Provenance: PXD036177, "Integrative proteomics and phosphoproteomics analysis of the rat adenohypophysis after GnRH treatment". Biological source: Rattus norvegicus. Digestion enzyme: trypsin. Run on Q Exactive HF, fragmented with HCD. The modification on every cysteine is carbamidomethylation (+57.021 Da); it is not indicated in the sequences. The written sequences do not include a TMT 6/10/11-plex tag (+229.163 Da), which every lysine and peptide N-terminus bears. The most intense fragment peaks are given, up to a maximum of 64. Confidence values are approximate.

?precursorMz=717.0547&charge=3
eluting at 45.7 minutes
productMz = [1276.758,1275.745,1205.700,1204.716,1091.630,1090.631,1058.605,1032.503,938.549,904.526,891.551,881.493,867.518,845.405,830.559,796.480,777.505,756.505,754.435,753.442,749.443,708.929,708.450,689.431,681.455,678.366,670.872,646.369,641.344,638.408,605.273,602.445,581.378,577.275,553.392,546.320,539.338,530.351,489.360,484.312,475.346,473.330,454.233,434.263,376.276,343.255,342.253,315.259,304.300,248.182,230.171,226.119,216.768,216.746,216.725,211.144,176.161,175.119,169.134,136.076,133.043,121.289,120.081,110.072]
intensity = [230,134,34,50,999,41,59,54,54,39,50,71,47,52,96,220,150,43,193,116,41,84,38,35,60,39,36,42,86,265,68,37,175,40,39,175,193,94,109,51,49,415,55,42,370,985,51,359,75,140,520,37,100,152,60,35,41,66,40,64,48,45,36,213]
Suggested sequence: EPQGIIACCNPVPPLVR
Probability: 90%
Mods: only the fixed ones; Molecular formula: C91[13C]4H158N25[15N]O26S2; Calculated mass: 2148.1387 Da; Share of listed intensity explained: 16%; Bonds covered: 8 of 16; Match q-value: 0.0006; From protein: Exosome complex component 10 (Exosc10, D4A1X2); Location: 547-563; Observed mass: 2148.142 Da
Assigned peaks:
y1	175.119
y5	581.378
y7	777.505
y8	891.551
b4	641.344
b5	754.435
b6	867.518
b7	938.549
C(cam) immonium	133.043
whole tag	230.171